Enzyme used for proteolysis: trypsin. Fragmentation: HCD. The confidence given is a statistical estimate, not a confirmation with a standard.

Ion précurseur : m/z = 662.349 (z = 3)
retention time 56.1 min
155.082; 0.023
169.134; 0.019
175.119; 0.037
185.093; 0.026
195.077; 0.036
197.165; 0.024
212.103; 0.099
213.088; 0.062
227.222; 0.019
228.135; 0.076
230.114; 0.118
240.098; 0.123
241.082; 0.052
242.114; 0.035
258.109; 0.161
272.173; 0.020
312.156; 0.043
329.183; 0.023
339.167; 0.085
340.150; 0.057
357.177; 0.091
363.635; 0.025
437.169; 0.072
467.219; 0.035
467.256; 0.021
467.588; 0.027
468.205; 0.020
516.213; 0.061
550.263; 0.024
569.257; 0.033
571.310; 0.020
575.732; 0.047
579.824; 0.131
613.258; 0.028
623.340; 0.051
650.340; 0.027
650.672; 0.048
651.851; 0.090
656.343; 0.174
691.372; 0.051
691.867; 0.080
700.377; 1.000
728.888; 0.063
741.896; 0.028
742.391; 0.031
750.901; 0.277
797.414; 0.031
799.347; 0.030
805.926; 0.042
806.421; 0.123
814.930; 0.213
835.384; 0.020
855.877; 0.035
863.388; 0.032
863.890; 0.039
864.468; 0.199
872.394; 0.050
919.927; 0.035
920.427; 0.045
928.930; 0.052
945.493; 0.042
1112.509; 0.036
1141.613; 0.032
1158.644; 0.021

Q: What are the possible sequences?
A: QEVQTPGSPVSSGGVRFPR, 0.99

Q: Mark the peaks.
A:
155.082: internal PG
175.119: y1
185.093: internal SP
228.135: internal VQ
230.114: a2
240.098: b2-H2O
241.082: b2-NH3
242.114: internal PGS
258.109: b2
272.173: y2
329.183: a3
339.167: b3-H2O
340.150: b3-NH3
357.177: b3
569.257: b5-NH3
571.310: y11-NH3++
579.824: y11++
623.340: y12++
651.851: y13++
656.343: parent-H2O+++
691.372: y14-H2O++
691.867: y14-NH3++
700.377: y14++
741.896: y15-H2O++
742.391: y15-NH3++
750.901: y15++
805.926: y16-H2O++
806.421: y16-NH3++
814.930: y16++
864.468: y17++
945.493: y9-NH3
1141.613: y11-NH3
1158.644: y11

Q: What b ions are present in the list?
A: b2 and b3.

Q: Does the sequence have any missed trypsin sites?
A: Missed cleavage count: 1; located after R16.